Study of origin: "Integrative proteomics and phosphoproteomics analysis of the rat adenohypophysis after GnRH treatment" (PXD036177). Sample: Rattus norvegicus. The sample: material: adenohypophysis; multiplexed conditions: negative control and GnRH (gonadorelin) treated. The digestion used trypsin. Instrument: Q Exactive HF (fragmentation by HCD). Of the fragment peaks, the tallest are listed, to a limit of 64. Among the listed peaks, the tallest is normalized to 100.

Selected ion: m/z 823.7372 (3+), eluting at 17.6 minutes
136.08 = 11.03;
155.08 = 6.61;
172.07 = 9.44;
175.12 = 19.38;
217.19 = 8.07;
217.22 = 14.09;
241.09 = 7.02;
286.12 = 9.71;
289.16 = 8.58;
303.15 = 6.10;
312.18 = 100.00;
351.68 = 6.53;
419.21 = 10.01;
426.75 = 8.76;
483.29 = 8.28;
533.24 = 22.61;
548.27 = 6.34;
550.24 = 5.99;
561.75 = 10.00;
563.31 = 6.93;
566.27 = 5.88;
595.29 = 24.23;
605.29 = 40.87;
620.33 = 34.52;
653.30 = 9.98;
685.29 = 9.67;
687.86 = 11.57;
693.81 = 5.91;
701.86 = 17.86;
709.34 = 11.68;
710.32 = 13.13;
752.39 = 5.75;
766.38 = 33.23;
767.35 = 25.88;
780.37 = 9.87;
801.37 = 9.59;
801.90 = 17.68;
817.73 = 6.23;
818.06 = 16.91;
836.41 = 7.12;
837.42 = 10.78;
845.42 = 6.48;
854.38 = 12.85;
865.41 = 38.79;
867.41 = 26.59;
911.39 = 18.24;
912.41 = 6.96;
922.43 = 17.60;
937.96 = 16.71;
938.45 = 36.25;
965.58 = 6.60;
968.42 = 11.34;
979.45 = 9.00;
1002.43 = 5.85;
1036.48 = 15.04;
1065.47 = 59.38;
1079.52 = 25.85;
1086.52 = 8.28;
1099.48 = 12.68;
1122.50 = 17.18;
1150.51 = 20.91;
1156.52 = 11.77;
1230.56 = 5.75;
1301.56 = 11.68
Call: [TMT6plex]-RHEVTIC[Carbamidomethyl]NYEASANPADHR - 0.99
PTMs: a TMT 6/10/11-plex tag on the N-terminus and carbamidomethylation on C7 | Mass error: +3.2 ppm | Intensity explained: 45% | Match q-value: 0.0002
Assignments: y1 = 175.12, y2 = 312.18, y5 = 595.29, y6 = 709.34, y7 = 780.37, y8 = 867.41, y9 = 938.45, y11 = 1230.56, b5^2+ = 426.75, b6 = 965.58, b6^2+ = 483.29, b7^2+ = 563.31, b8^2+ = 620.33, b9^2+ = 701.86, b10^2+ = 766.38, b11^2+ = 801.90, b12^2+ = 845.42, b14^2+ = 937.96, b17^2+ = 1079.52, b12-H2O^2+ = 836.41, parent-H2O^3+ = 817.73, parent-NH3^3+ = 818.06, immonium Y = 136.08